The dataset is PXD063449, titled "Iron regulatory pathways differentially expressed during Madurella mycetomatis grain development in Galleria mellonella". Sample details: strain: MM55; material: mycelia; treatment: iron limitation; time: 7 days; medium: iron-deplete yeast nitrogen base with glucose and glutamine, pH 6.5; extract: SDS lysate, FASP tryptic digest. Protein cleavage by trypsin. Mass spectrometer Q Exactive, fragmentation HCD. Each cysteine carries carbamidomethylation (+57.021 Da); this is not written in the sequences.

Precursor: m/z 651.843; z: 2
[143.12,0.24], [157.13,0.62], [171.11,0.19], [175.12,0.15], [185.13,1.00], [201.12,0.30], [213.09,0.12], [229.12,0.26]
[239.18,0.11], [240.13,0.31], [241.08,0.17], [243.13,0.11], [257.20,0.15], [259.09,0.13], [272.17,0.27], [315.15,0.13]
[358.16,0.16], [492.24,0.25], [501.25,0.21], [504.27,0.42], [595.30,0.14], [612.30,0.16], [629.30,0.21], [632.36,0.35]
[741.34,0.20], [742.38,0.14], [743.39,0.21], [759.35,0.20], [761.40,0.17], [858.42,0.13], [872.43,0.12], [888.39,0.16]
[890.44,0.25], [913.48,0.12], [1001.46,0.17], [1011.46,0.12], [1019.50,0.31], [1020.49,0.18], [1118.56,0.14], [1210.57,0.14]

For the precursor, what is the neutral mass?
The m/z less the proton mass (1.00728), all multiplied by 2, is 1301.671 Da.

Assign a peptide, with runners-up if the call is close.
LAVEEEKKDEL
Posterior probability: 0.99
Alternatives: n/a

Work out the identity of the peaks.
[(185.13, "b2"), (157.13, "a2"), (504.27, "y4"), (632.36, "y5"), (1019.50, "y8"), (201.12, "int(VE-CO)"), (229.12, "int(VE)"), (890.44, "y7"), (143.12, "int(AV-CO)"), (743.39, "y6-H2O"), (501.25, "y8-H2O++"), (171.11, "int(AV)"), (761.40, "y6"), (241.08, "int(EE-H2O)"), (358.16, "y3-H2O"), (257.20, "int(KK)"), (1118.56, "y9"), (595.30, "y10++"), (259.09, "int(EE)"), (872.43, "y7-H2O"), (243.13, "y2-H2O")]